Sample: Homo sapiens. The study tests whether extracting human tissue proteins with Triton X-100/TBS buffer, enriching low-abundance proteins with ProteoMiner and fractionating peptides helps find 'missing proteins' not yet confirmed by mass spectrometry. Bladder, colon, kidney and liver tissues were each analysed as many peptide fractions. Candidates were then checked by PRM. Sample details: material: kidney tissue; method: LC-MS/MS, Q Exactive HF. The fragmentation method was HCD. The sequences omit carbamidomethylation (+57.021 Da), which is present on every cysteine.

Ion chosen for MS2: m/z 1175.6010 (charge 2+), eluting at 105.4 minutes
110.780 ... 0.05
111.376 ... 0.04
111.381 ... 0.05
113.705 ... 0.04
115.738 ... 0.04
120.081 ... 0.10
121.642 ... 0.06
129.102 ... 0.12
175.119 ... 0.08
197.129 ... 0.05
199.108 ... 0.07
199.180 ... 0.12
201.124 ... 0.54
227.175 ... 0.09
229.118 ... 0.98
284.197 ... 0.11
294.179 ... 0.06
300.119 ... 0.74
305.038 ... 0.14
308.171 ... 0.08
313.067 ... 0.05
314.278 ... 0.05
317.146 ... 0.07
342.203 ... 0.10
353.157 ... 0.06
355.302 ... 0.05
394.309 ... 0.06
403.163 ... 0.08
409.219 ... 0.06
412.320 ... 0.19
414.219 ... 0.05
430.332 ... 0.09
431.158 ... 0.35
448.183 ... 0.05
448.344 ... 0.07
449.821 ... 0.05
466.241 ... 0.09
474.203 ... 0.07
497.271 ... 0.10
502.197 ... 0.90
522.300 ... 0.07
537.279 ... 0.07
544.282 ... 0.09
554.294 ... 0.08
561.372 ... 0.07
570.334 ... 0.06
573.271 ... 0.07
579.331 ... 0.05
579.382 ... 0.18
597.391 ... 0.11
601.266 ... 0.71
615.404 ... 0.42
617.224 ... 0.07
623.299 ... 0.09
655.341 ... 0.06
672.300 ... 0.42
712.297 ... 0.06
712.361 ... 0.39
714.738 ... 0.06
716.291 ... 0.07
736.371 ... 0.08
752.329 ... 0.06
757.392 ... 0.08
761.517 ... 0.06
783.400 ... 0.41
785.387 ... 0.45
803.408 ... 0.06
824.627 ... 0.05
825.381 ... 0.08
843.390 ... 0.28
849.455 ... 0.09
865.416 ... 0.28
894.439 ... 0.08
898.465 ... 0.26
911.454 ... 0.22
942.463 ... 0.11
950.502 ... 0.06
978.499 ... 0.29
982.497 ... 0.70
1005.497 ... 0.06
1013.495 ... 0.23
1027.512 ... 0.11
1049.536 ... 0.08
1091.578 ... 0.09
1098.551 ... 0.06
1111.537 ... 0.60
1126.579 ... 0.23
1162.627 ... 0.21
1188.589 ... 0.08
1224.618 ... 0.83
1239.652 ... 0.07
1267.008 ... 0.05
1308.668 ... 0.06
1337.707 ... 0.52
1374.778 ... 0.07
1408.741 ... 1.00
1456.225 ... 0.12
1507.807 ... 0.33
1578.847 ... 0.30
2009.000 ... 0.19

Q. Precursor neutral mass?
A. Taking the proton mass 1.00728 off the m/z and then multiplying by 2 gives 2349.187 Da.

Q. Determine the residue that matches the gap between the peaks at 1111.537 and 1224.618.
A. Measured gap 113.081 versus residue mass 113.084: a match to leucine or isoleucine (L/I).

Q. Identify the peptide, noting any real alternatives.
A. DLLPSDMAVALLEAQAGTGHIID 99%

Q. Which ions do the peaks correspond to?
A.
ion	m/z
y4	497.271
y5	554.294
y6	655.341
y7	712.361
y8	783.400
y9	911.454
y10	982.497
y11	1111.537
y12	1224.618
y13	1337.707
y14	1408.741
y15	1507.807
y16	1578.847
y20	2009.000
b2	229.118
b3	342.203
b8	843.390
b9	942.463
b10	1013.495
b11	1126.579
y9-NH3	894.439
b6-H2O	623.299
b8-H2O	825.381
a2	201.124
int LL-CO	199.180
int LL	227.175
int VAL	284.197
int PSD	300.119
int GHI	308.171
int GTGH	353.157
int TGHI	409.219
int PSDM	431.158
int PSDMA	502.197
int PSDMAV	601.266

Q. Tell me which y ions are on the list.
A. y4, y5, y6, y7, y8, y9, y10, y11, y12, y13, y14, y15, y16 and y20.

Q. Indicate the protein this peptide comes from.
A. Plectin (PLEC, Q15149), residues 3184 to 3206.